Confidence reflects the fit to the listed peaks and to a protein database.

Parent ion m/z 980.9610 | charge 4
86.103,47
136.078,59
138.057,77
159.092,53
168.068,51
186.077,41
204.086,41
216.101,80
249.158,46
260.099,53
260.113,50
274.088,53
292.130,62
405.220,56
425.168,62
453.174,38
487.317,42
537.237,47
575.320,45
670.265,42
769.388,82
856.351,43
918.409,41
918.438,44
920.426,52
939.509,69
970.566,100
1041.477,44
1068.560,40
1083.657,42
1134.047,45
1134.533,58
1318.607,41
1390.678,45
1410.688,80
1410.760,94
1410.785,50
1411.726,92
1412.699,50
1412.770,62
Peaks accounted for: 575.32 y5, 939.51 y9, 1068.56 y10, 1134.05 y20++, 1390.68 y25++, 405.22 internal QYL, 136.08 imm. Y, 159.09 imm. W
Top hit: MQVSQYLYQNAQSIWGDC[Carbamidomethyl]ISHPFVQ[Deamidated]GIGHGTLER 50% or MQVSQYLYQNAQSIWGDC[Carbamidomethyl]ISHPFVQGIGHGTLER selected as M+1 5% or another sequence or form 45%
The extra dalton could be deamidation or an isotope peak.
Neutral mass: 3919.815 Da

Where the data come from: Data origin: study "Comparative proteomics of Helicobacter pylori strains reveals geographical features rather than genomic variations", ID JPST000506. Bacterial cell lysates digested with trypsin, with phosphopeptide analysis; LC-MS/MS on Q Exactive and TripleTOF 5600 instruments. The digesting enzyme was trypsin.